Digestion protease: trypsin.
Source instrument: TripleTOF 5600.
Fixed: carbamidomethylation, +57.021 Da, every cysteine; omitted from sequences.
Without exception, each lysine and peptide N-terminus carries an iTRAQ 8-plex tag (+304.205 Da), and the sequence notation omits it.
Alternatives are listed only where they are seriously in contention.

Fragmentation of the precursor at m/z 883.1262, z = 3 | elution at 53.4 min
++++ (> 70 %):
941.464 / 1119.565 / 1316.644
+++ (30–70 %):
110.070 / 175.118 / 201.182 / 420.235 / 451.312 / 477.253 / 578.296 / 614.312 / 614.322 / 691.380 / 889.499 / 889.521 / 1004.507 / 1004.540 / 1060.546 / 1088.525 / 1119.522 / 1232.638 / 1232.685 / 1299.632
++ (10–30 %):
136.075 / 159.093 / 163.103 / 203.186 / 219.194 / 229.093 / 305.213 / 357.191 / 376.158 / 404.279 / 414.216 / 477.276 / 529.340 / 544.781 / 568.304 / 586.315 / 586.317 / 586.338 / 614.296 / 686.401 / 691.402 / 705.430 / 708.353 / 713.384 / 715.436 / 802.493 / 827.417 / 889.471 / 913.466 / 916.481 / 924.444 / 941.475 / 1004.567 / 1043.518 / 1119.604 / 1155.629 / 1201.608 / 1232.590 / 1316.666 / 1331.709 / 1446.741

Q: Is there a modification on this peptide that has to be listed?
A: Negative.

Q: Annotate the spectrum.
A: {"175.12": "y1", "529.34": "y5", "715.44": "y7", "802.49": "y8", "889.50": "y9", "1004.54": "y10", "1119.57": "y11", "1232.64": "y12", "1331.71": "y13", "1446.74": "y14", "420.24": "b1", "477.25": "b2", "614.32": "b3", "713.38": "b4", "357.19": "b4^2+", "827.42": "b5", "414.22": "b5^2+", "941.48": "b6", "1088.53": "b7", "544.78": "b7^2+", "1201.61": "b8", "1316.64": "b9", "708.35": "b10^2+", "924.44": "b6-NH3", "1299.63": "b9-NH3", "586.32": "a3", "1060.55": "a7", "229.09": "int NN", "376.16": "int NNF", "110.07": "immonium H", "305.21": "cleaved tag"}

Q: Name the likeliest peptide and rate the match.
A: DGHVNNFLDVLDDSSSVGALLR [confident]

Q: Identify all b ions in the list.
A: b1, b2, b3, b4, b5, b6, b7, b8, b9 and b10.

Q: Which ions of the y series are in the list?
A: y1, y5, y7, y8, y9, y10, y11, y12, y13 and y14.

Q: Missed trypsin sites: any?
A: It has none.

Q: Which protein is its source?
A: Dual specificity protein phosphatase 4 (DS421_19g663210, A0A6B9VD77), residues 323 to 344.